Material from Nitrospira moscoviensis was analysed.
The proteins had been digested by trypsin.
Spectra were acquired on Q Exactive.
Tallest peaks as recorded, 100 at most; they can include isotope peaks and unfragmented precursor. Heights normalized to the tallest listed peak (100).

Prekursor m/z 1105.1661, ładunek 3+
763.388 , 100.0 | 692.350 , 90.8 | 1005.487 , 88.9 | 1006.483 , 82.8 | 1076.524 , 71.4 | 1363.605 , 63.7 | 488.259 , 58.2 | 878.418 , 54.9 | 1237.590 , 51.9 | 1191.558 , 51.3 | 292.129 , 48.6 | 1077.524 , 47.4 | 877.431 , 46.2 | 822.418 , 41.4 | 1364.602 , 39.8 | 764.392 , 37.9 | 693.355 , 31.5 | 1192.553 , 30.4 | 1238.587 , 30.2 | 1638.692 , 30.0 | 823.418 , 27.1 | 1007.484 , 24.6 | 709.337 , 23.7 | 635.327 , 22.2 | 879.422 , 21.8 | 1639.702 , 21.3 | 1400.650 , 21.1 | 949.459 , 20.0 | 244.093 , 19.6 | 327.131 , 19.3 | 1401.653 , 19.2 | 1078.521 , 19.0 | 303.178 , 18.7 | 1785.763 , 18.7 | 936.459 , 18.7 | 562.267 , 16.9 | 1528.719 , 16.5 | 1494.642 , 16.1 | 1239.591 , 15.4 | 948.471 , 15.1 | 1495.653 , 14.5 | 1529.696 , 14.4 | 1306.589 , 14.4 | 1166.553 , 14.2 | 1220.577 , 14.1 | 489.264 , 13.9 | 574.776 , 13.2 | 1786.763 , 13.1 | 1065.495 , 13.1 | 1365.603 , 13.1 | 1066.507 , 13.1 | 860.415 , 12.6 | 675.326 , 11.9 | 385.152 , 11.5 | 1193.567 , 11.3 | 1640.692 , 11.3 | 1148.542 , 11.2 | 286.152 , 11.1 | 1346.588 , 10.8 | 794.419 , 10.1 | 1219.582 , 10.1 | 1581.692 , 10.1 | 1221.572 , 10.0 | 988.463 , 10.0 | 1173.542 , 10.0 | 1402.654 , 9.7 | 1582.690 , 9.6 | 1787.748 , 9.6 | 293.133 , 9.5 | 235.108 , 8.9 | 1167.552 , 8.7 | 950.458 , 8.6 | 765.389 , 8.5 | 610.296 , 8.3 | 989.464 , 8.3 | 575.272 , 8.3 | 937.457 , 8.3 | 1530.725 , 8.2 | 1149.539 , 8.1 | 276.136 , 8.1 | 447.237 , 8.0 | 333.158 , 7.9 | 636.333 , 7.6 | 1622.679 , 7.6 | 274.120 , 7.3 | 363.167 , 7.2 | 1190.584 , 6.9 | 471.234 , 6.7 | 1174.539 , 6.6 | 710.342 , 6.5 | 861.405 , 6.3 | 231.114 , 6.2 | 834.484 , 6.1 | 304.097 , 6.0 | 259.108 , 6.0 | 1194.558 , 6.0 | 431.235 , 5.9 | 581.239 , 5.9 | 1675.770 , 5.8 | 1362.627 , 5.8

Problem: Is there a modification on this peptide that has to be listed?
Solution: Yes, specifically deamidation on N20.

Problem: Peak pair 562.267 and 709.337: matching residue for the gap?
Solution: Peak-to-peak difference 147.070; matches phenylalanine (F), residue mass 147.068.

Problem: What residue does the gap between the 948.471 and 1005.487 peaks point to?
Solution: Gap of 57.016 observed, consistent with residue mass 57.021 for glycine (G).

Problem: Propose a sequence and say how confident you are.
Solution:
1) KGNFDFINETAYQFGSMGDN[+0.9840]AGANAGFGQQR 0.99

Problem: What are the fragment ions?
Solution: 303.178 y2, 431.235 y3, 488.259 y4, 635.327 y5, 692.350 y6, 763.388 y7, 877.431 y8, 948.471 y9, 1005.487 y10, 1076.524 y11, 1191.558 y12, 1306.589 y13, 1363.605 y14, 1494.642 y15, 1581.692 y16, 1638.692 y17, 1785.763 y18, 447.237 b4, 562.267 b5, 709.337 b6, 822.418 b7, 936.459 b8, 1065.495 b9, 1166.553 b10, 1237.590 b11, 1400.650 b12, 1528.719 b13, 1675.770 b14, 286.152 y2-17, 471.234 y4-17, 675.326 y6-17, 860.415 y8-17, 988.463 y10-17, 1346.588 y14-17, 1148.542 b10-18, 574.776 b10-18(2+), 1219.582 b11-18, 1220.577 b11-17, 610.296 b11-18(2+), 794.419 a7, 235.108 internal AY, 244.093 internal NE, 276.136 internal QF, 292.129 internal YQ, 304.097 internal MGD, 333.158 internal QFG, 363.167 internal AYQ, 293.133 internal YQ M+1, 489.264 y4 M+1, 575.272 b10-18(2+) M+1, 636.333 y5 M+1, 693.355 y6 M+1, 710.342 b6 M+1, 764.392 y7 M+1, 765.389 y7 M+2, 823.418 b7 M+1, 937.457 b8 M+1, 989.464 y10-17 M+1, 1006.483 y10 M+1, 1007.484 y10 M+2, 1066.507 b9 M+1, 1077.524 y11 M+1, 1078.521 y11 M+2, 1149.539 b10-18 M+1, 1167.552 b10 M+1, 1192.553 y12 M+1, 1193.567 y12 M+2, 1221.572 b11-17 M+1, 1238.587 b11 M+1, 1239.591 b11 M+2, 1364.602 y14 M+1, 1365.603 y14 M+2, 1401.653 b12 M+1, 1402.654 b12 M+2, 1495.653 y15 M+1, 1582.690 y16 M+1, 1639.702 y17 M+1, 1640.692 y17 M+2, 1786.763 y18 M+1